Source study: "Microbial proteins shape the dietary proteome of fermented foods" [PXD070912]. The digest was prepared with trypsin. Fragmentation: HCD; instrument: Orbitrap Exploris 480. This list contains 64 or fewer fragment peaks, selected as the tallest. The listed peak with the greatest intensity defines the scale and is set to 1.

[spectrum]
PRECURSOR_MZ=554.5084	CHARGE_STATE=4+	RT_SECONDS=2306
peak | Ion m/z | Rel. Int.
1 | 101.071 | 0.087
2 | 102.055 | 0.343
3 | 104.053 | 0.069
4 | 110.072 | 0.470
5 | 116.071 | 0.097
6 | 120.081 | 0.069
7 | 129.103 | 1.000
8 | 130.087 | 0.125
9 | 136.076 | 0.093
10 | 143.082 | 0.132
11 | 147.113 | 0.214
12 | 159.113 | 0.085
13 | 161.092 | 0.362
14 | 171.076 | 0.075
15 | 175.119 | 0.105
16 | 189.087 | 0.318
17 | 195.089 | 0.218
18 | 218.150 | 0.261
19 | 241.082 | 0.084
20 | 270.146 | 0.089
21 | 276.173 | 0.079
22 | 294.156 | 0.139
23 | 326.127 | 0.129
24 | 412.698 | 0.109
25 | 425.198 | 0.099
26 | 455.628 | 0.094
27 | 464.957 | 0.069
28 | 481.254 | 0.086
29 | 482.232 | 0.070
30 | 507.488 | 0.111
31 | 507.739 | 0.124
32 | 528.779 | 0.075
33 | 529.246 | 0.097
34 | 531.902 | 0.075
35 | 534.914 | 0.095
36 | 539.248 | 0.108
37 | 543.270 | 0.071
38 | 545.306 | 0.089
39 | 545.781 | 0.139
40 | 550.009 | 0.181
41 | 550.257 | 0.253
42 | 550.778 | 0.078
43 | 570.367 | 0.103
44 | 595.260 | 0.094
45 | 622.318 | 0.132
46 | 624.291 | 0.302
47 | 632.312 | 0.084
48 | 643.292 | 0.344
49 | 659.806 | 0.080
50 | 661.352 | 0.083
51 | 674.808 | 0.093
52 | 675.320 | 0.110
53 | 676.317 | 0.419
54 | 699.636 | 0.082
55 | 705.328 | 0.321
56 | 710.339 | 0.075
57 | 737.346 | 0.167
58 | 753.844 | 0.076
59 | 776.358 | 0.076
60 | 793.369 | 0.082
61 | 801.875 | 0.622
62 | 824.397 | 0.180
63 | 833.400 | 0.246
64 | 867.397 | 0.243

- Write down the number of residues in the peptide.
  20 residues long.

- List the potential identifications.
  TSVGHMPSTKEEGHDFQEAK
Conf.: confident
Not ruled out: none close

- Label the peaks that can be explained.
  Q immonium at 101.071 | E immonium at 102.055 | M immonium at 104.053 | H immonium at 110.072 | F immonium at 120.081 | y1-H2O at 129.103 | y1-NH3 at 130.087 | y1 at 147.113 | a2 at 161.092 | b2-H2O at 171.076 | b2 at 189.087 | internal GH at 195.089 | y2 at 218.150 | b3-H2O at 270.146 | internal VGH at 294.156 | internal GHM at 326.127 | internal VGHM at 425.198 | b5 at 482.232 | y18++++ at 507.488 | y18++++ isotope at 507.739 | y19++++ at 529.246 | b15+++ at 531.902 | y14+++ at 534.914 | prec-H2O++++ at 550.009 | prec-NH3++++ at 550.257 | y10++ at 595.260 | y5 at 622.318 | y16+++ at 624.291 | y17+++ at 643.292 | y18+++ at 676.317 | y19+++ at 705.328 | b7 at 710.339 | y6 at 737.346 | y14-NH3++ at 793.369 | y14++ at 801.875 | y15++ at 867.397